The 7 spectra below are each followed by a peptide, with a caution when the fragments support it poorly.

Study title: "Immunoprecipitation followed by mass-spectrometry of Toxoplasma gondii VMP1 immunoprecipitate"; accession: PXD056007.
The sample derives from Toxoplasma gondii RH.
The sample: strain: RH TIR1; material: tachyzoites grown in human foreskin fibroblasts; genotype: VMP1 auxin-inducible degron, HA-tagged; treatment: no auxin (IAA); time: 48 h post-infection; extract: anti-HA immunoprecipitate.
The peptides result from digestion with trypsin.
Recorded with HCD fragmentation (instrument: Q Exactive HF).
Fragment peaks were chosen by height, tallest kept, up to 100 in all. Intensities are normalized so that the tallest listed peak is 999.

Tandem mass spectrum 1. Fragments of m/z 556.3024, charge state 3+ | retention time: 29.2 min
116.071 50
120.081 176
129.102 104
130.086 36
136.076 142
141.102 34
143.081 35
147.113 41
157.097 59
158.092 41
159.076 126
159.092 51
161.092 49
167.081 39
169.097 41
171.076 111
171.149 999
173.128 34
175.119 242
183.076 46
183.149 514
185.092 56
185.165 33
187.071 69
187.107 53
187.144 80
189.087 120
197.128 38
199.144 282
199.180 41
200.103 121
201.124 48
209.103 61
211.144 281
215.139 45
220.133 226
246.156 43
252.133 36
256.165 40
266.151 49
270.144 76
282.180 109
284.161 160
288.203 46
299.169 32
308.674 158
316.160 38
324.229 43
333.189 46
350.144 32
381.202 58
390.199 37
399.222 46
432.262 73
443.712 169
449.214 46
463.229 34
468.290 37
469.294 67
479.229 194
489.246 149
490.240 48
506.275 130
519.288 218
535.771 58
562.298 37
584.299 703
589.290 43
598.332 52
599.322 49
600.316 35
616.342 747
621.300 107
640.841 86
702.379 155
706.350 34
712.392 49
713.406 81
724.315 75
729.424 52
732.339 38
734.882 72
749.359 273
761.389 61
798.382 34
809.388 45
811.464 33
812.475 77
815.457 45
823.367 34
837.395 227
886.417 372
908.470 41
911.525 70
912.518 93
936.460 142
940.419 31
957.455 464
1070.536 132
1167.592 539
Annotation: y1-NH3 158.09, y1 175.12, a2 183.15, b2 211.14, y2 246.16, PSV-H2O internal 266.15, PSV internal 284.16, y6++ 308.67, y3-NH3 316.16, y3 333.19, PDH internal 350.14, PDHV internal 449.21, b4 463.23, y5 519.29, b5 562.30, y6-H2O 598.33, y6 616.34, b7 706.35, y7-NH3 712.39, y7 729.42, y8-NH3 811.46, y8-NH3 M+1 812.48, b8 837.40, a9 908.47, b9 936.46
Assignment: LPDHVSGMVLPSVSAR via the M+2 peak, confident, 99%
Molecular formula: C72H121N21O22S
Monoisotopic mass: 1663.8716 Da

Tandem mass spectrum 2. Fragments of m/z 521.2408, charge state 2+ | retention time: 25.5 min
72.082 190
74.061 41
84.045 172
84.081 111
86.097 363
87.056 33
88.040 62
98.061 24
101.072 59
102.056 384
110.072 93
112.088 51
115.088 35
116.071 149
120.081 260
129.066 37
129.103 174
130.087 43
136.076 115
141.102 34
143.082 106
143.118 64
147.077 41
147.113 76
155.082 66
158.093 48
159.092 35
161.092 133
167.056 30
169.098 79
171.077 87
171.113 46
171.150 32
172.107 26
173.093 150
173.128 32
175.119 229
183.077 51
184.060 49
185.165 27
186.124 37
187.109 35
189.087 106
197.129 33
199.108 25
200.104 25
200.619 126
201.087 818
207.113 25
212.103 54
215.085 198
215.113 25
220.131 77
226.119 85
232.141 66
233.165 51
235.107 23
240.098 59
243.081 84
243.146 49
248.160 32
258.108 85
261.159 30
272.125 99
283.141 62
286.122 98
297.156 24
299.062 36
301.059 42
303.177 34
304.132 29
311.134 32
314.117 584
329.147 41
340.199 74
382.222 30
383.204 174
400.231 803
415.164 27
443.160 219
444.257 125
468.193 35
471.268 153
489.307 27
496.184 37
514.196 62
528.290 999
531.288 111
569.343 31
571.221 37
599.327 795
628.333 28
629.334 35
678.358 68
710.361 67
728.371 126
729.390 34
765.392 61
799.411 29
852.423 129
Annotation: immonium V 72.08, immonium E-H2O 84.05, AG-CO internal 101.07, immonium E 102.06, immonium R-NH3 112.09, AG internal 129.07, AP-CO internal 141.10, VA-CO internal 143.12, y1-NH3 158.09, AP internal 169.10, VA internal 171.11, AE-CO internal 173.09, y1 175.12, AE-H2O internal 183.08, AGA internal 200.10, AE internal 201.09, a2 215.09, y2-NH3 215.11, GAP internal 226.12, y2 232.14, EAG-H2O internal 240.10, b2 243.08, EAG internal 258.11, AEA internal 272.13, a3 286.12, AGAP internal 297.16, y3 303.18, b3 314.12, AEAG internal 329.15, y4-H2O 382.22, y4-NH3 383.20, y4 400.23, a4 415.16, b4 443.16, y5 471.27, b5-H2O 496.18, b5 514.20, y6 528.29, b6 571.22, y7 599.33, y8-H2O 710.36, y8 728.37, y9 799.41
Assignment: C(+39.99)VAEAGAPAGR, leaning, 75%

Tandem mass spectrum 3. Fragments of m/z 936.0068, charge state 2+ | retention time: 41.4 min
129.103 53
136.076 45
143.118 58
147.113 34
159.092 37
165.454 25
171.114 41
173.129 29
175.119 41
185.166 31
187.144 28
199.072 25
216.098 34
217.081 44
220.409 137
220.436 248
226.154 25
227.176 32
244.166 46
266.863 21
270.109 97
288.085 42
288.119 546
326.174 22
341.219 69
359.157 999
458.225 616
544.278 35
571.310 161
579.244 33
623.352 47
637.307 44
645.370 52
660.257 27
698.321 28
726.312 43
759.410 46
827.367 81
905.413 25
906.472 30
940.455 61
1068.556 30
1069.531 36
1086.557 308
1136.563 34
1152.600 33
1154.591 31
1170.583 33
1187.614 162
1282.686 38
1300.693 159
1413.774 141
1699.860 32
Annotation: y1-H2O 129.10, AV-CO internal 143.12, y1 147.11, AV internal 171.11, b2-H2O 199.07, b2 217.08, IL internal 227.18, b3-H2O 270.11, b3 288.12, b4 359.16, b5 458.23, b6 571.31, y5 645.37, y6 759.41, y9-H2O 1068.56, y9-NH3 1069.53, y9 1086.56, y10-NH3 1170.58, y10 1187.61, y11-H2O 1282.69, y11 1300.69, y12 1413.77
Assignment: (+27.99)-STAAVILTPTENHFTLK, fairly confident, 85%
Molecular formula: C84H135N21O27
Monoisotopic mass: 1869.9836 Da

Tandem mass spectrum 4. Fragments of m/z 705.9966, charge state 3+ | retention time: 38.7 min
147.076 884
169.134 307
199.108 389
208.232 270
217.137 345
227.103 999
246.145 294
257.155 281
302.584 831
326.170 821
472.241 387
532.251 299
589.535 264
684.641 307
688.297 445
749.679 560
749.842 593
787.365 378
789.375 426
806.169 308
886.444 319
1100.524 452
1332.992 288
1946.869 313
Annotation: y1 147.08, b2 199.11, y2 246.15, PEV internal 326.17, y4 472.24, b6 688.30, b7 787.37, b10 1100.52
Assignment: TPEVTC(+57.02)VVVDVSQDDPEVQ, fairly confident, 90%
Molecular formula: C88H142N22O36S
Monoisotopic mass: 2114.9678 Da

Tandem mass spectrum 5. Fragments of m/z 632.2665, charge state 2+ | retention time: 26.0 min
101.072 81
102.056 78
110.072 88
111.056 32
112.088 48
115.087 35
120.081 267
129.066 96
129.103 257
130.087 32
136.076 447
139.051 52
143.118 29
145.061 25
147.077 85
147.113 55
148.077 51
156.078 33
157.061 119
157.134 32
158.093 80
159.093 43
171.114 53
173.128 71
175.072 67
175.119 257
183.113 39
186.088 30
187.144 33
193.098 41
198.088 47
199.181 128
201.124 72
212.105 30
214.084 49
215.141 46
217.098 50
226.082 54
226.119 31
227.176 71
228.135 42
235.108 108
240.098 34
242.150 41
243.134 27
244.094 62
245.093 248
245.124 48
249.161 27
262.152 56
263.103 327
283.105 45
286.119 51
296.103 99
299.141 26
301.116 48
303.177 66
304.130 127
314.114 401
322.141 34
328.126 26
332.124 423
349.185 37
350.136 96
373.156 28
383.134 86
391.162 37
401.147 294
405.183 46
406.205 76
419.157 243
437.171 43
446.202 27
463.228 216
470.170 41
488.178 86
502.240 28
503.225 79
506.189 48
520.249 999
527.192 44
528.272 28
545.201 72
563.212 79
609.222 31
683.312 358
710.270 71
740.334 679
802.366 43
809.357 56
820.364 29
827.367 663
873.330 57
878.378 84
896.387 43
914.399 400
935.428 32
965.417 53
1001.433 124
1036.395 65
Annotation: immonium R-NH3 112.09, immonium F 120.08, immonium Y 136.08, SG internal 145.06, SS-CO internal 147.08, a1 148.08, SS-H2O internal 157.06, y1-NH3 158.09, SS internal 175.07, y1 175.12, a2 235.11, b2-H2O 245.09, y2-NH3 245.12, y2 262.15, b2 263.10, a3 322.14, b3-H2O 332.12, y3 349.19, b3 350.14, y9-H2O++ 405.18, y4 406.21, b4-H2O 419.16, b4 437.17, y5-NH3 446.20, y5 463.23, y6-H2O 502.24, y6-NH3 503.23, b5-H2O 506.19, y6 520.25, b6-H2O 563.21, y7 683.31, y8 740.33, y9-H2O 809.36, y9 827.37, y10-H2O 896.39, y10 914.40, y11 1001.43
Assignment: (+27.99)-FSSSSGYGGGSSR, leaning, 65%; or FS(+27.99)SSSGYGGGSSR, doubtful, 20%
Protein's organism: Homo sapiens

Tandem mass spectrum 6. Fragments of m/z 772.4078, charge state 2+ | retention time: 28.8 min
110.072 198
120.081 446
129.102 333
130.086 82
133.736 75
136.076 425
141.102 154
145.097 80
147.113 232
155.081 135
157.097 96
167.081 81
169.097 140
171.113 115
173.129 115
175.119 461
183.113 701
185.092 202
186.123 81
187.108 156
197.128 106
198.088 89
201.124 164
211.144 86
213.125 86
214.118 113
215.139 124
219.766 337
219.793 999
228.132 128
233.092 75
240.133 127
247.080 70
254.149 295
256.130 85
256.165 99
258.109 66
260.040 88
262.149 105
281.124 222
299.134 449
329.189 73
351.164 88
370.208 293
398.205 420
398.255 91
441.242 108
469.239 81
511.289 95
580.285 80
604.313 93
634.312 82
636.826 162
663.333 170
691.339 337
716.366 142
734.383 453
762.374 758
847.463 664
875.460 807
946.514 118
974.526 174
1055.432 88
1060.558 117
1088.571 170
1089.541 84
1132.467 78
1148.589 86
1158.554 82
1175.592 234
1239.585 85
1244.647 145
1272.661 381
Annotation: a2 173.13, y1 175.12, b2-H2O 183.11, b2 201.12, b3-H2O 254.15, APS internal 256.13, y2 262.15, PSN-H2O internal 281.12, PSN internal 299.13, PSNV internal 398.21, PSNVL internal 511.29, y12++ 636.83, y6 691.34, y7 762.37, y8 875.46, y9 974.53, y10 1088.57, y11 1175.59, y12 1272.66
Assignment: VTAPSNVLASVQS(+27.99)SR, tentative, 60%; or VTAPSNVLAS(+27.99)VQSSR, doubtful, 15%; or VTAPSNVLASVQSS(+27.99)R, doubtful, 10%

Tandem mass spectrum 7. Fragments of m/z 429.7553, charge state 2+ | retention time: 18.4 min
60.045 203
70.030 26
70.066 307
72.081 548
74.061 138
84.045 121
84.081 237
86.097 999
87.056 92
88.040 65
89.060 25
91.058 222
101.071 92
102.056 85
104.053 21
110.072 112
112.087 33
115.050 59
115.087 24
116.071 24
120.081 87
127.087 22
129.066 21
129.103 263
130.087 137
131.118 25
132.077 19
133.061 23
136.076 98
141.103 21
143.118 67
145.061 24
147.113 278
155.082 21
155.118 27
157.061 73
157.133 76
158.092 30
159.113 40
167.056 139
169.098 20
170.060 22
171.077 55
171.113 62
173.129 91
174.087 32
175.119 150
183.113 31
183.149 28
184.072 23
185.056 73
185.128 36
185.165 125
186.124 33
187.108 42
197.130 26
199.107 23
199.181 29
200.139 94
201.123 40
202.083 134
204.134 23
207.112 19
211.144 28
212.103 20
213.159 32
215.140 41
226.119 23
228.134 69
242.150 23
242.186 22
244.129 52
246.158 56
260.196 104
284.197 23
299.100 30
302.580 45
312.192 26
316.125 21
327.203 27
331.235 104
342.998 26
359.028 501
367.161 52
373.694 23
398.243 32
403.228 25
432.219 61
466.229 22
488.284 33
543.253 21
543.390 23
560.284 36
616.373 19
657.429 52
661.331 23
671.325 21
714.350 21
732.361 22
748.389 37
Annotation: a1 60.05, immonium V 72.08, immonium K-NH3 84.08, immonium L/I 86.10, immonium N 87.06, y1-H2O 129.10, y1-NH3 130.09, y1 147.11, a2 174.09, b2-H2O 184.07, b2-NH3 185.06, b2 202.08, y2-H2O 242.19, y2 260.20, IVA internal 284.20, b3-NH3 299.10, b3 316.13, NIV internal 327.20, y3 331.24, NIVA internal 398.24, y5 543.39, y6 657.43
Assignment: SNNIVALK, fairly confident, 95%
Molecular formula: C37H67N11O12
Monoisotopic mass: 857.4971 Da
Protein's organism: Toxoplasma gondii